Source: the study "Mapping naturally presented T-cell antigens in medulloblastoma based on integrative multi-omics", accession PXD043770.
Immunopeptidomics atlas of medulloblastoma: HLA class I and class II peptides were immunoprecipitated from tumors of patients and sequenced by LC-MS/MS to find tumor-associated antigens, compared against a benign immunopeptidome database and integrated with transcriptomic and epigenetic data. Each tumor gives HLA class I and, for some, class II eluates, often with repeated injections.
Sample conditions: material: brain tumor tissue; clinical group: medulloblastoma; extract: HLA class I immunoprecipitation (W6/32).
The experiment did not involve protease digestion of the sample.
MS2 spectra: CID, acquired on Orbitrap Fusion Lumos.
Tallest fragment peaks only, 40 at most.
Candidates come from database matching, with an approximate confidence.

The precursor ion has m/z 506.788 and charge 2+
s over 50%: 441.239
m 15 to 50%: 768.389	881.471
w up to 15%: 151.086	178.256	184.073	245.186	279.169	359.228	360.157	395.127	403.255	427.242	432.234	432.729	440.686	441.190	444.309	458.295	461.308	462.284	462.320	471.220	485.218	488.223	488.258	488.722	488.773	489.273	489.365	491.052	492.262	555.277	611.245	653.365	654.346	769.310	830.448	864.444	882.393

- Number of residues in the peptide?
  Peptide length = 9 residues.

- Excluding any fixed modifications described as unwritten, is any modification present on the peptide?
  None to report.

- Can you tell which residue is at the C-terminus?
  L/I (leucine or isoleucine).

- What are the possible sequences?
  QPTEVVNIL
Confidence: 0.99

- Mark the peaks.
  245.186 is y2, 359.228 is y3, 458.295 is y4, 555.277 is b5, 654.346 is b6, 768.389 is b7, 864.444 is b8-17, 881.471 is b8

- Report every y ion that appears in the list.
  y2, y3 and y4.

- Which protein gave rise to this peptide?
  Proline and serine-rich protein 1 (PROSER1, Q86XN7), residues 66 to 74.